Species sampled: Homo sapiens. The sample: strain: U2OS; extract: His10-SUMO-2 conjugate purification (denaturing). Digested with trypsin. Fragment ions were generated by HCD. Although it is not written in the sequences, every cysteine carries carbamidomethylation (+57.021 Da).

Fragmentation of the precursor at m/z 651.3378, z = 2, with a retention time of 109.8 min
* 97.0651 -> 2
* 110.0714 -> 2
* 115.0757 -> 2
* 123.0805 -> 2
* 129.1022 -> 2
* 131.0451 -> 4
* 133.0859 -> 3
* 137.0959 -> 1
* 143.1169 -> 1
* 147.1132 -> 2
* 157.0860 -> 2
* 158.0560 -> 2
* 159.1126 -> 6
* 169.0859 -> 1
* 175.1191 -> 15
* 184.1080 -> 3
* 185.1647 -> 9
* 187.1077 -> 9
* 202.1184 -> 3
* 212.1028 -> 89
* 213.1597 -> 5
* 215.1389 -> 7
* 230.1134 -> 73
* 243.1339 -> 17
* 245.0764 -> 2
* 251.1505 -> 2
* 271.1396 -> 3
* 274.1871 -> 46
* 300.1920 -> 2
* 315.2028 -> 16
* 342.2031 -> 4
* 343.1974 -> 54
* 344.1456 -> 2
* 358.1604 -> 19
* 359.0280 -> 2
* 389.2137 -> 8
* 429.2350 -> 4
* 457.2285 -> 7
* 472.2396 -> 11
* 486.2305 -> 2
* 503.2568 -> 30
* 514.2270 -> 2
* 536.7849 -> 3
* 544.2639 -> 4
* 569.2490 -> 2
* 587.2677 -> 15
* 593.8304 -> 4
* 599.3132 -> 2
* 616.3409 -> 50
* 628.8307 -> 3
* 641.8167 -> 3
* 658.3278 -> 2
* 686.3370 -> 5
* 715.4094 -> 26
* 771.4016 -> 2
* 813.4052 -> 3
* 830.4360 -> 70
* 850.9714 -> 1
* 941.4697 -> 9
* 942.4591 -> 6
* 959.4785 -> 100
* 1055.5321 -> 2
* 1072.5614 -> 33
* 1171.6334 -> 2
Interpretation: (carb)-SVIEDVINDVR
Posterior probability: 99%
Alternative assignments: none
Modified residues: carbamylation on the N-terminus; Error: -1.0 ppm; Explained intensity: 91%; Bond coverage: 10 of 10; From protein: Transcription initiation factor IIA subunit 1 (GTF2A1, P52655); Observed mass: 1300.661 Da
Fragment ions:
* 97.0651 -> 2 = unassigned
* 110.0714 -> 2 = unassigned
* 115.0757 -> 2 = unassigned
* 123.0805 -> 2 = unassigned
* 129.1022 -> 2 = unassigned
* 131.0451 -> 4 = b1
* 133.0859 -> 3 = unassigned
* 137.0959 -> 1 = unassigned
* 143.1169 -> 1 = unassigned
* 147.1132 -> 2 = unassigned
* 157.0860 -> 2 = unassigned
* 158.0560 -> 2 = unassigned
* 159.1126 -> 6 = unassigned
* 169.0859 -> 1 = unassigned
* 175.1191 -> 15 = y1
* 184.1080 -> 3 = unassigned
* 185.1647 -> 9 = int(VI-CO)
* 187.1077 -> 9 = unassigned
* 202.1184 -> 3 = a2
* 212.1028 -> 89 = b2-H2O
* 213.1597 -> 5 = int(VI)
* 215.1389 -> 7 = int(IE-CO)
* 230.1134 -> 73 = b2
* 243.1339 -> 17 = int(IE)
* 245.0764 -> 2 = int(ED)
* 251.1505 -> 2 = unassigned
* 271.1396 -> 3 = unassigned
* 274.1871 -> 46 = y2
* 300.1920 -> 2 = unassigned
* 315.2028 -> 16 = a3
* 342.2031 -> 4 = int(VIE)
* 343.1974 -> 54 = b3
* 344.1456 -> 2 = int(EDV)
* 358.1604 -> 19 = int(IED)
* 359.0280 -> 2 = unassigned
* 389.2137 -> 8 = y3
* 429.2350 -> 4 = unassigned
* 457.2285 -> 7 = int(VIED)
* 472.2396 -> 11 = b4
* 486.2305 -> 2 = y4-NH3
* 503.2568 -> 30 = y4
* 514.2270 -> 2 = unassigned
* 536.7849 -> 3 = y9 2+
* 544.2639 -> 4 = unassigned
* 569.2490 -> 2 = unassigned
* 587.2677 -> 15 = b5
* 593.8304 -> 4 = unassigned
* 599.3132 -> 2 = y5-NH3
* 616.3409 -> 50 = y5
* 628.8307 -> 3 = unassigned
* 641.8167 -> 3 = unassigned
* 658.3278 -> 2 = unassigned
* 686.3370 -> 5 = b6
* 715.4094 -> 26 = y6
* 771.4016 -> 2 = unassigned
* 813.4052 -> 3 = y7-NH3
* 830.4360 -> 70 = y7
* 850.9714 -> 1 = unassigned
* 941.4697 -> 9 = y8-H2O
* 942.4591 -> 6 = y8-NH3
* 959.4785 -> 100 = y8
* 1055.5321 -> 2 = y9-NH3
* 1072.5614 -> 33 = y9
* 1171.6334 -> 2 = y10